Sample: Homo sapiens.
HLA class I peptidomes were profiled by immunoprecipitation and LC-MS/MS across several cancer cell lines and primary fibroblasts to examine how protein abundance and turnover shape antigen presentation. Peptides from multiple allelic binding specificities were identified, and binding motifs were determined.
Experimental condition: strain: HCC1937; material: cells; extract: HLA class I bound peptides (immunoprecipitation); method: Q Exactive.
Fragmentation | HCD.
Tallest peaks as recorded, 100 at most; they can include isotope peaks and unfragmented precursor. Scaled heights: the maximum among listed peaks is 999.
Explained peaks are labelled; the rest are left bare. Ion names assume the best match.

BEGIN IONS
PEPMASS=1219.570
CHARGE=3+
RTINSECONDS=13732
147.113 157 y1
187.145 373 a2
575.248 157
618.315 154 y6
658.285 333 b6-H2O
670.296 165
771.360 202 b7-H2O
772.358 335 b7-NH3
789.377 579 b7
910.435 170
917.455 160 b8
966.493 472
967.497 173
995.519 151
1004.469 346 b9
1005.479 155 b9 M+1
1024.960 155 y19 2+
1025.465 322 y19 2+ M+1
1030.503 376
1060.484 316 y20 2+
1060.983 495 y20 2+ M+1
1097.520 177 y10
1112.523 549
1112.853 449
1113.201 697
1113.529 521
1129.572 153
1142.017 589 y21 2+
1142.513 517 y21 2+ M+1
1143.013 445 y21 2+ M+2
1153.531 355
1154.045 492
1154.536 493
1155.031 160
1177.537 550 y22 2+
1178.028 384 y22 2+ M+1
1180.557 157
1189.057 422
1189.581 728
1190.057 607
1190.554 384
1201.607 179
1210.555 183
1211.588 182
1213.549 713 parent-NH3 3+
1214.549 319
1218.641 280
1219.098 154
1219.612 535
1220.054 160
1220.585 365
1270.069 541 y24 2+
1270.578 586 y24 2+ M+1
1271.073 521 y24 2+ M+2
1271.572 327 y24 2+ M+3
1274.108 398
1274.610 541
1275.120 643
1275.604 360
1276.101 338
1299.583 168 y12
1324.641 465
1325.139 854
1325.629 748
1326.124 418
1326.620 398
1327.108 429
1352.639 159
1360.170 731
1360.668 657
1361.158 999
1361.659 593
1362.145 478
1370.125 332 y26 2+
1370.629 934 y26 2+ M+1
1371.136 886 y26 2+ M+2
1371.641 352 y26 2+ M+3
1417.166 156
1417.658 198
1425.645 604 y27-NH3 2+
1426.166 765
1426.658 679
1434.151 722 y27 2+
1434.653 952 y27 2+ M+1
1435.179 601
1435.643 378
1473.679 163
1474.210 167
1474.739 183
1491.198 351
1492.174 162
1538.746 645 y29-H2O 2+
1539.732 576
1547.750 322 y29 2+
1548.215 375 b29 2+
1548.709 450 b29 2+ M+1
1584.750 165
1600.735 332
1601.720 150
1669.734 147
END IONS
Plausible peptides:
- TLSMENIQSLNAAYATSGPMYLSDHENVGSETPK isolated at M+1 - 0.85
Modifications: none; Formula: C155H243N41O57S2; Share of listed intensity explained: 40%; Cleavages seen: 14 of 33; Measured neutral mass: 3655.688 Da (M+1 peak); Residues whose order the peaks leave open: T1-E5, N6-I7, N11-A12, T16-L22, S23-D24, H25-V28, S30-P33